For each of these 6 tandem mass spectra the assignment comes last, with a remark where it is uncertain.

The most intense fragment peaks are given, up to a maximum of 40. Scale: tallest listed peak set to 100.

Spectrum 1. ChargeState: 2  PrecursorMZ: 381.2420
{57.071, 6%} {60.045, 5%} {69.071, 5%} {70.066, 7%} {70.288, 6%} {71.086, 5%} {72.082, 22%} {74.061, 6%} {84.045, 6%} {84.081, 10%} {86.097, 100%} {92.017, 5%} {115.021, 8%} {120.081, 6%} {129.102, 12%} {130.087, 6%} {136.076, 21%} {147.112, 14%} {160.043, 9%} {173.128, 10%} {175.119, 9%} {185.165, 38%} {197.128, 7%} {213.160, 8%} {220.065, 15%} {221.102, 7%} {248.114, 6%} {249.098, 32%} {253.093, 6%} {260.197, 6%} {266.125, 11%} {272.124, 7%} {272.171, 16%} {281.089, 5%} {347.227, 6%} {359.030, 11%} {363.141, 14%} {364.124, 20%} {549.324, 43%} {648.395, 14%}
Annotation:
147.112: y1
260.197: y2
347.227: y3
549.324: y5
648.395: y6
213.160: b2
129.102: y1-H2O
130.087: y1-NH3
185.165: a2
60.045: Imm-S
72.082: Imm-V
74.061: Imm-T
84.081: Imm-K-NH3
86.097: Imm-L/I
Ranked matches:
* IVTTSIK, probability 80%

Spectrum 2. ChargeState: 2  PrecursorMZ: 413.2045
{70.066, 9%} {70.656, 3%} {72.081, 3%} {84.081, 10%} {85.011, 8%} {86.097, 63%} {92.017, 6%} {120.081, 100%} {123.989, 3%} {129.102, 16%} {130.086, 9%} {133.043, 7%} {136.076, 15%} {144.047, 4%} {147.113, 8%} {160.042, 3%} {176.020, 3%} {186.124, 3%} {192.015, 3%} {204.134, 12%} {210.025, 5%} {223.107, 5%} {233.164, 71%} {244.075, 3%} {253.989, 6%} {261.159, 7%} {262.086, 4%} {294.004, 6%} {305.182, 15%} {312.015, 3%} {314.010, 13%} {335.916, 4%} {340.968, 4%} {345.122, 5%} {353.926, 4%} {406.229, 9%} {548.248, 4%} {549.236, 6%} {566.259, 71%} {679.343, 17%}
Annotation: no ion series assigned
Ranked matches: not identified

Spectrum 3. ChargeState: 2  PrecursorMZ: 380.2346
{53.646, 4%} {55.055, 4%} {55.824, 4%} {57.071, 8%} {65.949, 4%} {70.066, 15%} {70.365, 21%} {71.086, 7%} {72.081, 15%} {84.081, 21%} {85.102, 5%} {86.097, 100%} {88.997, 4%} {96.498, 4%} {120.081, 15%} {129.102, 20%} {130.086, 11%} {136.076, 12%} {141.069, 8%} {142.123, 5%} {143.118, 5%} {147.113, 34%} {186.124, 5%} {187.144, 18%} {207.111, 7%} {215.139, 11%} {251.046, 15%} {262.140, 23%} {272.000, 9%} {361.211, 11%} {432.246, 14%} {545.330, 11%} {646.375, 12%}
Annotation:
147.113: y1
262.140: y2
361.211: y3
432.246: y4
545.330: y5
646.375: y6
215.139: b2
129.102: y1-H2O
130.086: y1-NH3
187.144: a2
72.081: Imm-V
84.081: Imm-K-NH3
86.097: Imm-L/I
Ranked matches:
* LTIAVDK, probability 95%
PTMs: none; Mass error: +1.1 ppm

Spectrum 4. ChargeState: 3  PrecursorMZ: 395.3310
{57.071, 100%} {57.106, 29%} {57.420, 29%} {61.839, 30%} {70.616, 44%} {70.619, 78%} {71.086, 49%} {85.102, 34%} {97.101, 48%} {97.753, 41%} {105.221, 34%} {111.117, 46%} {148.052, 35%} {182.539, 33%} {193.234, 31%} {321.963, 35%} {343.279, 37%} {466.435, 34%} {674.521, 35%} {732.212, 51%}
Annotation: no ion series assigned
Ranked matches: unknown

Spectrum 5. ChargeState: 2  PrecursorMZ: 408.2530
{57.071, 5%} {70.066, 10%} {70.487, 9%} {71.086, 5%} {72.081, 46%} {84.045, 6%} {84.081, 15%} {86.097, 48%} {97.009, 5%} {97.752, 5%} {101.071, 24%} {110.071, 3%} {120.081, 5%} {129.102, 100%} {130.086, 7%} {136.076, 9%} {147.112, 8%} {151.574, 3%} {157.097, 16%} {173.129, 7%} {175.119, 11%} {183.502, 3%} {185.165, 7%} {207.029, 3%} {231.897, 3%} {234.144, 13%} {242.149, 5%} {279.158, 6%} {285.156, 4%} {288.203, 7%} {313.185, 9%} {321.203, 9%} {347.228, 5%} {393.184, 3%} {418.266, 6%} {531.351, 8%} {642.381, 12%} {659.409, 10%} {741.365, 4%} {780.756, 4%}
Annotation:
147.112: y1
234.144: y2
347.228: y3
418.266: y4
531.351: y5
659.409: y6
157.097: b2
285.156: b3
130.086: y1-NH3
642.381: y6-NH3
321.203: y6-H2O^2
129.102: a2
242.149: internal QL
313.185: internal QLA
72.081: Imm-V
84.045: Imm-Q-NH3
84.081: Imm-K-NH3
86.097: Imm-L/I
101.071: Imm-Q
Ranked matches:
* GVQLALSK, probability 95%
PTMs: none; Mass error: +0.2 ppm; Protein match: Endonuclease/Exonuclease/phosphatase family protein (SAMN05444388_101368, A0A1M5GDV7)

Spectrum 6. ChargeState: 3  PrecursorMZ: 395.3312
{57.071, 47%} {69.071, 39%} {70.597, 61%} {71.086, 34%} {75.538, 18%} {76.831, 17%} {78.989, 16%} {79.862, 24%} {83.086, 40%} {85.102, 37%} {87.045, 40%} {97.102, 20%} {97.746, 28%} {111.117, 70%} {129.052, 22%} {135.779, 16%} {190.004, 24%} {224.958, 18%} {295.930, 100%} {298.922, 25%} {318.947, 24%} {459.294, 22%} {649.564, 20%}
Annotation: no ion series assigned
Ranked matches: no peptide assigned

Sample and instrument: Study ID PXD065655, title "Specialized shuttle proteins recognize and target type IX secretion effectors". The sample analysed here came from Flavobacterium johnsoniae. The study asks which PorP/SprF-like shuttle proteins recognize Type B C-terminal domains (CTDs) of type IX secretion substrates in Flavobacterium johnsoniae. Strains producing sfGFP fused to various CTDs, or periplasmic sfGFP as a control, were cross-linked and anti-GFP pull-downs were analysed by label-free quantitative proteomics, with three biological replicates each injected three times. Cells cross-linked with DSSO, lysed in DDM, anti-GFP agarose pull-down, short SDS-PAGE stacking, in-gel trypsin digest; nanoLC C18 50 cm, Q Exactive Plus, data-dependent top-10 HCD, label-free quantification. The proteins were cleaved with trypsin. The data come from Q Exactive Plus. Charge deconvolution was applied to those fragments whose charge was readable.